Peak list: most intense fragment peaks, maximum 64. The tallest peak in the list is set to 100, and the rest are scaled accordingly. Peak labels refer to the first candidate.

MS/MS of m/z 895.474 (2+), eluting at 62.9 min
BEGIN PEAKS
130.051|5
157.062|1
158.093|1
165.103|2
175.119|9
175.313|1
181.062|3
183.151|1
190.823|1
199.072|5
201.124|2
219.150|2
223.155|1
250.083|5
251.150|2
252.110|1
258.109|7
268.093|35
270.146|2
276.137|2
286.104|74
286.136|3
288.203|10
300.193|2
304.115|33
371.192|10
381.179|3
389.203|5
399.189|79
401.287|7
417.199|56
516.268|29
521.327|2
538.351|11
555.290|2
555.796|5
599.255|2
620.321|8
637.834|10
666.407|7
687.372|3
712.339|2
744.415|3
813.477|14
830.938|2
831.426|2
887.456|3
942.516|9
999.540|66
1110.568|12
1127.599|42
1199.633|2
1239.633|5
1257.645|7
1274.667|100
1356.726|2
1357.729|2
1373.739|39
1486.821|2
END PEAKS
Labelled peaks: 175.12 y1+ +R, 288.20 y2+ +I, 401.29 y3+ +I, 538.35 y4+ +H, 666.41 y5+ +Q, 813.48 y6+ +F, 942.52 y7+ +E, 999.54 y8+ +G, 1127.60 y9+ +Q, 1274.67 y10+ +F, 637.83 y10++, 1373.74 y11+ +V, 687.37 y11++, 1486.82 y12+ +L, 830.94 y14++ +SS, 130.05 b1+ +(ac)-S, 304.12 b3+ +SS, 417.20 b4+ +L, 516.27 b5+ +V, 158.09 y1-NH3+, 521.33 y4-NH3+, 1110.57 y9-NH3+, 555.80 y9-NH3++, 1257.65 y10-NH3+, 199.07 b2-H2O+, 286.10 b3-H2O+, 399.19 b4-H2O+, 389.20 a4+, 201.12 SL internal, 223.16 HI-CO internal, 251.15 HI internal, 276.14 FQ internal, 300.19 SLV internal
Interpretation: (ac)-SSSLVFQGEFQHIIR, probability 99%
Formula: C81H124N22O24
Calculated monoisotopic mass: 1788.9159 Da
Intensity explained: 86%
Bonds covered: 13 of 14
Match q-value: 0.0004
Protein match: Small ribosomal subunit protein uS13 (rps18, Q869U7)
Location: 2-16
Protein's organism: Dictyostelium discoideum

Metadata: The sample derives from Dictyostelium discoideum. The peptides come from proteins digested with trypsin. The peptide ions were fragmented by HCD; the mass spectrometer was Q Exactive.